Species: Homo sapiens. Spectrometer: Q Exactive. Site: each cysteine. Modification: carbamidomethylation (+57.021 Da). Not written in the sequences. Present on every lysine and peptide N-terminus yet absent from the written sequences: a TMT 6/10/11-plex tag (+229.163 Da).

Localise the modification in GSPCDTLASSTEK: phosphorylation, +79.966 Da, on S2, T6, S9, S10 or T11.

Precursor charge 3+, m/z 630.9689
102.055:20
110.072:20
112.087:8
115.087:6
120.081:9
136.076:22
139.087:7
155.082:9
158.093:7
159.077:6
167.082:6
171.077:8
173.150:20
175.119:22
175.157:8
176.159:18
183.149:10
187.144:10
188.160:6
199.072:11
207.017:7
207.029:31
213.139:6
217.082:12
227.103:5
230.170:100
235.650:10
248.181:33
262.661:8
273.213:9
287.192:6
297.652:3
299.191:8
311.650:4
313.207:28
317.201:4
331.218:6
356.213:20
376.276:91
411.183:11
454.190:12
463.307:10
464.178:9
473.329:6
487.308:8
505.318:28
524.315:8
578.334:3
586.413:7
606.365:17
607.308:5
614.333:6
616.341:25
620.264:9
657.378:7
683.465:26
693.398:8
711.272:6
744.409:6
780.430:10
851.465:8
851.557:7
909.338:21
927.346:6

S2 is the modified position, so the peptide reads GS(+79.97)PCDTLASSTEK. The site that agrees with b2 at 454.190 and b4 at 711.272 is S2 and not T6. b2 at 454.190, y5 at 780.430 and y6 at 851.465 can be matched with the modification on S2, but not with it on S9. ion(s): b2 at 454.190, y5 at 780.430 and y6 at 851.465 | fits: S2 | does not fit: S10.

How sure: very strong
Assigned peaks:
immonium E: 102.055
whole tag: 230.170
b1: 287.192
b2-H3PO4: 356.213
y1: 376.276
b2: 454.190
y2-H2O: 487.308
y2: 505.318
y3: 606.365
y4: 693.398
b4: 711.272
y5: 780.430
y6: 851.465
b6-H2O: 909.338
b6: 927.346